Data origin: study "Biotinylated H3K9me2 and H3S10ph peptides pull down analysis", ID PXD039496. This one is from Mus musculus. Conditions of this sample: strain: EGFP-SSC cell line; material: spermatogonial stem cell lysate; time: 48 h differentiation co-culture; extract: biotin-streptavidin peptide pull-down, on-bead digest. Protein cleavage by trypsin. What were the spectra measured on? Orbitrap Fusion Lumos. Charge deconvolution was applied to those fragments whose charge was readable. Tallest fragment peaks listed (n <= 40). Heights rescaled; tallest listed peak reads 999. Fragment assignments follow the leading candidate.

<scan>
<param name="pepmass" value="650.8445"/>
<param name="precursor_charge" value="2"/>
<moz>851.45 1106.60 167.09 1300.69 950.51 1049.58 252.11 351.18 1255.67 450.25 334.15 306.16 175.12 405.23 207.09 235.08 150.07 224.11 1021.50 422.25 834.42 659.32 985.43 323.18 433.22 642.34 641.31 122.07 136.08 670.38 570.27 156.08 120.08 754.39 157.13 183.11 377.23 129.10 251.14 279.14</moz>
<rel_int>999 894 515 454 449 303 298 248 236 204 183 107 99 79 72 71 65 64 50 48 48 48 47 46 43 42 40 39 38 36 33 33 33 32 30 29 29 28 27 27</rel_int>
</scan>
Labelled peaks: 175.12 = y1; 306.16 = y2; 570.27 = y4; 641.31 = y5; 754.39 = y6; 851.45 = y7; 950.51 = y8; 1049.58 = y9; 1106.60 = y10; 252.11 = b2; 351.18 = b3; 450.25 = b4; 834.42 = y7-NH3; 167.09 = a1; 224.11 = a2; 323.18 = a3; 422.25 = a4; 642.34 = precursor-NH3++; 1300.69 = precursor; 136.08 = imm. Y
Call: [Carbamidomethyl]-HGVVPLATYMR (confidence 70%); alternatively H[Carbamidomethyl]GVVPLATYMR (confidence 15%)
Localization is not certain.
Protein match: Large ribosomal subunit protein eL21 (Rpl21, O09167)
Protein's organism: Mus musculus
Neutral mass: 1299.674 Da